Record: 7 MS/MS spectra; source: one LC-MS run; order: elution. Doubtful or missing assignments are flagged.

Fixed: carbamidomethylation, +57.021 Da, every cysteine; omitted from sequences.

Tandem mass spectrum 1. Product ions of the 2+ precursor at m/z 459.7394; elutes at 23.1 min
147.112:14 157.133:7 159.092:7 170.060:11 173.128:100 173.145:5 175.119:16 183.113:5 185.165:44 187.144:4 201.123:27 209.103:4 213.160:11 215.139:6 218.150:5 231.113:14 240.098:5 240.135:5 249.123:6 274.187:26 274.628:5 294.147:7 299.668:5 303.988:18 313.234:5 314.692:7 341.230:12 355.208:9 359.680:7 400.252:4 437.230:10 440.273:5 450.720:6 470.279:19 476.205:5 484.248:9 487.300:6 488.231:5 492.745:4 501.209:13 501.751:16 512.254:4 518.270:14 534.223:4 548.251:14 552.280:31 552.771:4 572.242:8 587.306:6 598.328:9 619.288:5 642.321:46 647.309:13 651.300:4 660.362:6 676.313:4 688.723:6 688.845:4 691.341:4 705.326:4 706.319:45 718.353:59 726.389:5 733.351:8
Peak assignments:
175.119 y1
548.251 y4
274.628 y4++
619.288 y5
706.319 y6
213.160 b2
484.248 y4-CH4SO
642.321 y6-CH4SO
185.165 a2
Assignment: VISAPEM(ox)R (confidence 0.60)
Neutral mass: 917.464 Da

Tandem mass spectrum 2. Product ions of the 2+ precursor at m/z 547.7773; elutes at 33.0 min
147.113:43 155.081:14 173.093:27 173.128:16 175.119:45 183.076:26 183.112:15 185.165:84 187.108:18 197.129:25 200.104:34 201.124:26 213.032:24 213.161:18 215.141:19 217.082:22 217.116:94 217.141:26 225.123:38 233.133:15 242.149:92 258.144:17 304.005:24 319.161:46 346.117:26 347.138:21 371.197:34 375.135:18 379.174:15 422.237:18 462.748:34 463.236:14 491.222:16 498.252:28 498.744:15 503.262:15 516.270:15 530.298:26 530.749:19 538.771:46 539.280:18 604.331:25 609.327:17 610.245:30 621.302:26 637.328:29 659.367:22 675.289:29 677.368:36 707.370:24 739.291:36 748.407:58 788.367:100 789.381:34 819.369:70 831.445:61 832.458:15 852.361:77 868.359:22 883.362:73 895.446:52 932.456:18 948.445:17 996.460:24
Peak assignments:
175.119 y1
530.298 y4
677.368 y5
748.407 y6
895.446 y7
200.104 b2
347.138 b3
831.445 y7-CH4SO
183.076 b2-NH3
538.771 prec-H2O++
Assignment: AQM(ox)AFLNQR (confidence 0.60)
Neutral mass: 1093.540 Da

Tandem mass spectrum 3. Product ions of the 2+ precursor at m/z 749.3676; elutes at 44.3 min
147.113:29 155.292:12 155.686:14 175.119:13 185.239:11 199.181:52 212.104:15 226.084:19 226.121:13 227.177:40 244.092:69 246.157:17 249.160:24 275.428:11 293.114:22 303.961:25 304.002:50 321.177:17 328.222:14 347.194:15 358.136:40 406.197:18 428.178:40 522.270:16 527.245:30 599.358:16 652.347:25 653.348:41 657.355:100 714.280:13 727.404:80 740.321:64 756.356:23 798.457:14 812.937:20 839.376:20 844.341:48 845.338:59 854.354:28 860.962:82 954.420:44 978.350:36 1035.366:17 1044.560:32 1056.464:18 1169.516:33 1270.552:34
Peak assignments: -
Assignment: unassigned
Neutral mass: 1496.721 Da

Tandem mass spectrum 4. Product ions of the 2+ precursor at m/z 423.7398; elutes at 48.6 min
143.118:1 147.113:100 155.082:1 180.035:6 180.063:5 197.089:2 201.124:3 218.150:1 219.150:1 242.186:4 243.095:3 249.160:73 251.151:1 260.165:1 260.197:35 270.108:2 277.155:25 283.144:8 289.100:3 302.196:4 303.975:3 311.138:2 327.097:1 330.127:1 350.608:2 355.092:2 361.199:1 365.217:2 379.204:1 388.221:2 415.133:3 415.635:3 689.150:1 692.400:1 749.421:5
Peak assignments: -
Assignment: no reliable match
Neutral mass: 845.465 Da

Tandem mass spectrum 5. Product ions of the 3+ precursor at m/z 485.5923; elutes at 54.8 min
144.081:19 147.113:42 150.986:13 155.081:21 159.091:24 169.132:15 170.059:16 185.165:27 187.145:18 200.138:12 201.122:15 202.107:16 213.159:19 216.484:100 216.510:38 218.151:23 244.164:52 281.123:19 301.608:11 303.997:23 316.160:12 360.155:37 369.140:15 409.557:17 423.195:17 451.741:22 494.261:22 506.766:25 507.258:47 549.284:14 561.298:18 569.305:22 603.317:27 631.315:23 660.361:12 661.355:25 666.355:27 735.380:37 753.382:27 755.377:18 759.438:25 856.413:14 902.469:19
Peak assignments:
147.113 y1
244.164 y2
603.317 y5
569.305 b5
666.355 b6
753.382 b7
549.284 y10-NH3++
735.380 b7-H2O
360.155 PFD internal
Assignment: SRPIDPSVPFDPK (confidence 0.85)
Modifications: none
Molecular formula: C66H103N17O20
Theoretical neutral mass: 1453.7565 Da
Precursor error: -1.0 ppm
Intensity explained: 27%
Cleavages seen: 6 of 12
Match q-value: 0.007
Neutral mass: 1453.755 Da

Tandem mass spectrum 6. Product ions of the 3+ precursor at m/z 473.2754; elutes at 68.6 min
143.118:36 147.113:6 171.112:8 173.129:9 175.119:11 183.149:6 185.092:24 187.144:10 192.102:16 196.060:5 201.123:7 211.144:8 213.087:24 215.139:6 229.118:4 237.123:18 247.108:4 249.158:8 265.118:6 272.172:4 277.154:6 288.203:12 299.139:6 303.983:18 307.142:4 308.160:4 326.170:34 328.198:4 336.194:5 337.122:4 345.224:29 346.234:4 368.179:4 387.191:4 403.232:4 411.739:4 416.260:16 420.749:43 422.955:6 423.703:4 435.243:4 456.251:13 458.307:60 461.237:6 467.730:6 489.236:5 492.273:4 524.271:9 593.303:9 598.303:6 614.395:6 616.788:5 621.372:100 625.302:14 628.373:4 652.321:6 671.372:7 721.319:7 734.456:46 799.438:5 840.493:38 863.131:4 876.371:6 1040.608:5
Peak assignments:
175.119 y1
272.172 y2
614.395 y5
840.493 y7
420.749 y7++
1040.608 y9
265.118 b2
247.108 b2-H2O
237.123 a2
Assignment: YTISIPETLKPR (confidence 0.55)
Neutral mass: 1416.804 Da
Likely also present: DPLYIGLR/2 at m/z 473.77, with b2 213.087, y2 288.203, b3 326.170, y3 345.224, y4 458.307, b4 489.236, y5 621.372, y6 734.456

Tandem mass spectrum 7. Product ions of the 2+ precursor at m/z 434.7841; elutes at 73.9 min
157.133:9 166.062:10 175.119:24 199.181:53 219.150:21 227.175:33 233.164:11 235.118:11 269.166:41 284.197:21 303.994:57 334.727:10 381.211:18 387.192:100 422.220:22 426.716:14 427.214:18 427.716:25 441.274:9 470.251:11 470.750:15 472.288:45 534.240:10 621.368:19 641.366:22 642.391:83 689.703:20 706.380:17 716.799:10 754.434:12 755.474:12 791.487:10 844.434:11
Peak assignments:
175.119 y1
472.288 y4
642.391 y6
755.474 y7
227.175 b2
284.197 b3
199.181 a2
Assignment: ILGIPLSR (confidence 0.85)
Modifications: none
Molecular formula: C40H73N11O10
Theoretical neutral mass: 867.5542 Da
Precursor error: -0.6 ppm
Intensity explained: 34%
Cleavages seen: 5 of 7
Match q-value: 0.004
Neutral mass: 867.554 Da

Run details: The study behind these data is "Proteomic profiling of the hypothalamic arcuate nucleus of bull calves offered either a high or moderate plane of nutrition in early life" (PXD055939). The sample was obtained from Bos taurus. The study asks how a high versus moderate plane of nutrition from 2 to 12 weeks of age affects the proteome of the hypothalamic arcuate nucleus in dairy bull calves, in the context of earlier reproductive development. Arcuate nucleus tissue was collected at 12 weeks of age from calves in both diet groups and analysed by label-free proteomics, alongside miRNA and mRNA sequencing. Experimental condition: material: hypothalamic arcuate nucleus. Digestion of the proteins employed trypsin. Mass spectrometer Q Exactive HF, fragmentation HCD.